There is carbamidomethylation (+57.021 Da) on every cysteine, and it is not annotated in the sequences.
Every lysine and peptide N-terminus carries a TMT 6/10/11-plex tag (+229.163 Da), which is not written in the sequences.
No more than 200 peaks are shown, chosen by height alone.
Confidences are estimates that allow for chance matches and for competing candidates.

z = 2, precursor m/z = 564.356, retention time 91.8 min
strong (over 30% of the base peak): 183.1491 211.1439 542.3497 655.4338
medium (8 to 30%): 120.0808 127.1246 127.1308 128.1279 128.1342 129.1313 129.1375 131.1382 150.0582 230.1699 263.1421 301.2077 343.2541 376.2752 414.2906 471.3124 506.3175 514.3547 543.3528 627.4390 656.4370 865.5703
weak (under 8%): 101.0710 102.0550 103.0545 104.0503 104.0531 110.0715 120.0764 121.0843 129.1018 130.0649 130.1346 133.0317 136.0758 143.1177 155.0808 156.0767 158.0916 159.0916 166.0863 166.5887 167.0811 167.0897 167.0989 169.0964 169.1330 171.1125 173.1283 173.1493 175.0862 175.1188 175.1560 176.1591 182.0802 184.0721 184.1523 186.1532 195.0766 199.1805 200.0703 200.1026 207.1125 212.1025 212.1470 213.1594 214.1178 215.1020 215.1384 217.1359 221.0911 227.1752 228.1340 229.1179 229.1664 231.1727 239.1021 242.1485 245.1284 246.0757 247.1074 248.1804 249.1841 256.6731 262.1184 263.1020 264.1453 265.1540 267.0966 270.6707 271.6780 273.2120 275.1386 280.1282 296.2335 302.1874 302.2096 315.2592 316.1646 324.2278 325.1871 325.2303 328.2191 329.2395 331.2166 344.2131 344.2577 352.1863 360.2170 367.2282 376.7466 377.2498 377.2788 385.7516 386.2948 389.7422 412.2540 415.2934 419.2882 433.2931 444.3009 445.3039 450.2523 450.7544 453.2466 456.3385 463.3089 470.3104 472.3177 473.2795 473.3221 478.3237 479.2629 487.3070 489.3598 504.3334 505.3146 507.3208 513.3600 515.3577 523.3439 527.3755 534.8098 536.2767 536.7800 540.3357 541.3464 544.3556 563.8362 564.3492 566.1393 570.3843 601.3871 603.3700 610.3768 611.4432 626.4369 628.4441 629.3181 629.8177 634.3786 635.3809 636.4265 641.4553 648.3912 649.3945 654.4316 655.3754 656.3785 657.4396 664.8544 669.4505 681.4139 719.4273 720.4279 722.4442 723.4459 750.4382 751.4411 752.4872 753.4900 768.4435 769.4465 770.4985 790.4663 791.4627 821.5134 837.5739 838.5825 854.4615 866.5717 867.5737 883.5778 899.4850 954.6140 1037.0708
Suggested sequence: AIGAIPLLM
Certainty: very high, 99%
Also possible: none
Modifications: only the fixed ones
Monoisotopic mass: 1126.6987 Da
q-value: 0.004
From protein: Cathepsin D (napsa, I3JPE6)
Species: Oreochromis niloticus
Order not shown by the fragments: none
What each peak is: 150.06 -> y1, 263.14 -> y2, 473.28 -> y4, 301.21 -> b1, 414.29 -> b2, 471.31 -> b3, 542.35 -> b4, 655.43 -> b5, 752.49 -> b6, 865.57 -> b7, 273.21 -> a1, 386.29 -> a2, 514.35 -> a4, 627.44 -> a5, 837.57 -> a7, 143.12 -> IG-CO internal, 171.11 -> IG internal, 183.15 -> IP-CO internal, 199.18 -> LL-CO internal, 211.14 -> IP internal, 227.18 -> LL internal, 242.15 -> IGA internal, 324.23 -> IPL internal, 104.05 -> imm(M), 230.17 -> whole tag, 127.12 -> reporter, 127.13 -> reporter, 128.13 -> reporter, 128.13 -> reporter, 129.13 -> reporter, 129.14 -> reporter, 130.13 -> reporter, 131.14 -> reporter, 184.15 -> IP-CO internal M+1, 212.15 -> IP internal M+1, 231.17 -> whole tag M+1, 264.15 -> y2 M+1, 302.21 -> b1 M+1, 325.23 -> IPL internal M+1, 415.29 -> b2 M+1, 472.32 -> b3 M+1, 473.32 -> b3 M+2, 515.36 -> a4 M+1, 543.35 -> b4 M+1, 544.36 -> b4 M+2, 628.44 -> a5 M+1, 656.44 -> b5 M+1, 657.44 -> b5 M+2, 753.49 -> b6 M+1, 838.58 -> a7 M+1, 866.57 -> b7 M+1, 867.57 -> b7 M+2

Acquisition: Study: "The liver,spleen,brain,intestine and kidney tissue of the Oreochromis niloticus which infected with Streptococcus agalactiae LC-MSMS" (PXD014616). The sample was obtained from Oreochromis niloticus niloticus. Experimental condition: fraction: 10. The proteins had been digested by trypsin. The instrument in this experiment was Q Exactive; ions were fragmented by HCD.